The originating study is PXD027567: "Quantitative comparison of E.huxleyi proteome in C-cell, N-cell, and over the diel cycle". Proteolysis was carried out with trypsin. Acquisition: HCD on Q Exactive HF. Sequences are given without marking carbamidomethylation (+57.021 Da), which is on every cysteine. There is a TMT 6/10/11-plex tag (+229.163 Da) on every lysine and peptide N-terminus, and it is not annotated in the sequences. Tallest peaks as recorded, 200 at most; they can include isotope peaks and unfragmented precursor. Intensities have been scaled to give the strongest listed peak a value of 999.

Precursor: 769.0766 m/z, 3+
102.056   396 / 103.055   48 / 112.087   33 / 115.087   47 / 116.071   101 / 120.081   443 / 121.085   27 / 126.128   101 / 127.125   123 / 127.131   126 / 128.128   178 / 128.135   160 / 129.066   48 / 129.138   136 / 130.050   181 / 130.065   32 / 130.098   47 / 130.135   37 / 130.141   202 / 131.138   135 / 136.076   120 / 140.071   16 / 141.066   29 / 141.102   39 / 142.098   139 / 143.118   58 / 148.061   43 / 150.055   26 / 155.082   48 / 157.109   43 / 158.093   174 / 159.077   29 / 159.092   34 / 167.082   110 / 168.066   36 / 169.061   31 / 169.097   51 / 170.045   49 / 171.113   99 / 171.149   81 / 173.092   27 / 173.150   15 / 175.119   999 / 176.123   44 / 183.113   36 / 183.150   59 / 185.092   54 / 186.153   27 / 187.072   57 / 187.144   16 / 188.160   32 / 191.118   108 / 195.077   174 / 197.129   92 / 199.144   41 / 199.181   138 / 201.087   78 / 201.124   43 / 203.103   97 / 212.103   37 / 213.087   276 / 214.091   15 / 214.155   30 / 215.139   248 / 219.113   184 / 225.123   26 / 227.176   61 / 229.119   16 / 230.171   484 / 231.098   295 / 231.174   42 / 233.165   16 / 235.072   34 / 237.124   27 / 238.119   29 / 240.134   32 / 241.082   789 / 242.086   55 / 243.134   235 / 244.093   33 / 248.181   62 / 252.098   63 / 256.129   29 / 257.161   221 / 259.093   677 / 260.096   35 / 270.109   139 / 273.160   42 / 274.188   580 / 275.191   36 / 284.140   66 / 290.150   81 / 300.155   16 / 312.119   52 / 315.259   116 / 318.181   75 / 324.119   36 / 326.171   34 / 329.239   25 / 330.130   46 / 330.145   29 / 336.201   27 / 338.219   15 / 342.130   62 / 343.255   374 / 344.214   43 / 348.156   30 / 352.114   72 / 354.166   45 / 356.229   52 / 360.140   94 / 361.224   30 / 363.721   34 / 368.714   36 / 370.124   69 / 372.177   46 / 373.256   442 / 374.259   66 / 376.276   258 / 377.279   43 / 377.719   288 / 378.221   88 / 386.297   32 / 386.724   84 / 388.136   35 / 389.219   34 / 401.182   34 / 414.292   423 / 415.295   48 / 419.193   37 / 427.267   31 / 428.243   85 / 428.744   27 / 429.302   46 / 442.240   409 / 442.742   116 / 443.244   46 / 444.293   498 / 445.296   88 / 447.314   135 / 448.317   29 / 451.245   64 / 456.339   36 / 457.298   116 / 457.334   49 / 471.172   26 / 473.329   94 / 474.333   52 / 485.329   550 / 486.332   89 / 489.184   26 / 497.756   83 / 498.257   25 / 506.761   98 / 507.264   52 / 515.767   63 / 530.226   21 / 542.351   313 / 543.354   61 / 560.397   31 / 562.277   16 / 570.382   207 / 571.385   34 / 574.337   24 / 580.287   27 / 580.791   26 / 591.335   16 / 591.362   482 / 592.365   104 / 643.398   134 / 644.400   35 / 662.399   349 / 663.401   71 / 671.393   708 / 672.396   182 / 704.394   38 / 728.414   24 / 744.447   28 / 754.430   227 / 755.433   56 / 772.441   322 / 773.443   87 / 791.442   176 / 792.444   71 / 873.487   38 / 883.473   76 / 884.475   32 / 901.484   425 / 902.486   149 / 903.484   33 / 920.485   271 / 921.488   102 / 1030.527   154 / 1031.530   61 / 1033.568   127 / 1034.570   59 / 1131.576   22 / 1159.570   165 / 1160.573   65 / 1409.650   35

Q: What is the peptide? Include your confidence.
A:
* LAAGETEEELLEEAFAVVR (confidence 0.99)

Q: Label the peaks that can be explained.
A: 175.119 = y1, 241.082 = internal-EE-H2O, 671.393 = b5, 259.093 = internal-EE, 274.188 = y2, 485.329 = b3, 444.293 = y4, 230.171 = intact tag, 591.362 = y5, 120.081 = Imm-F, 373.256 = y3, 901.484 = b7, 414.292 = b2, 102.056 = Imm-E, 343.255 = b1, 662.399 = y6, 772.441 = b6, 542.351 = b4, 231.098 = internal-ET, 213.087 = internal-ET-H2O, 920.485 = y8, 215.139 = internal-EL-CO, 243.134 = internal-EL, 754.430 = b6-H2O, 257.161 = y2-NH3, 130.141 = reporter, 219.113 = internal-AF, 672.396 = b5 13C, 128.128 = reporter, 791.442 = y7, 158.093 = y1-NH3, 1159.570 = b9, 128.135 = reporter, 1030.527 = b8, 902.486 = b7 13C, 199.181 = internal-LL-CO, 129.138 = reporter, 131.138 = reporter, 643.398 = a5, 1033.568 = y9, 127.131 = reporter, 127.125 = reporter, 315.259 = a1, 191.118 = internal-AF-CO, 592.365 = y5 13C, 921.488 = y8 13C, 126.128 = reporter, 171.113 = internal-AV, 203.103 = internal-ET-CO, 360.140 = internal-ETE, 486.332 = b3 13C, 445.296 = y4 13C, 773.443 = b6 13C, 290.150 = internal-AFA, 171.149 = internal-VV-CO, 201.087 = internal-EA, 883.473 = b7-H2O, 318.181 = internal-FAV, 663.401 = y6 13C, 792.444 = y7 13C, 370.124 = internal-EEE-H2O, 374.259 = y3 13C, 1160.573 = b9 13C, 342.130 = internal-ETE-H2O, 543.354 = b4 13C, 227.176 = internal-LL, 1031.530 = b8 13C, 1034.570 = y9 13C, 143.118 = internal-AV-CO, 187.072 = internal-GE, 755.433 = b6-H2O 13C, 242.086 = internal-EE-H2O 13C, 356.229 = y3-NH3, 312.119 = internal-EEA-H2O, 457.334 = a3, 415.295 = b2 13C, 129.066 = internal-AG, 330.130 = internal-EEA, 372.177 = internal-EEL, 354.166 = internal-EEL-H2O, 176.123 = y1 13C, 157.109 = y1-H2O, 231.174 = intact tag 13C, 199.144 = internal-VV, 873.487 = a7, 130.135 = reporter, 419.193 = internal-EAFA, 275.191 = y2 13C, 260.096 = internal-EE 13C, 388.136 = internal-EEE, 644.400 = a5 13C, 389.219 = internal-AFAV, 112.087 = Imm-R-NH3, 903.484 = b7 13C2, 386.297 = a2, 884.475 = b7-H2O 13C, 427.267 = y4-NH3, 169.061 = internal-GE-H2O, 348.156 = internal-EAF, 330.145 = internal-EAF-H2O, 159.077 = internal-GE-CO, 744.447 = a6, 121.085 = Imm-F 13C, 173.092 = internal-EA-CO, 225.123 = internal-EL-H2O, 489.184 = internal-ETEE, 574.337 = y5-NH3, 1131.576 = a9, 214.091 = internal-ET-H2O 13C

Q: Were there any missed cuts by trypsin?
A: None.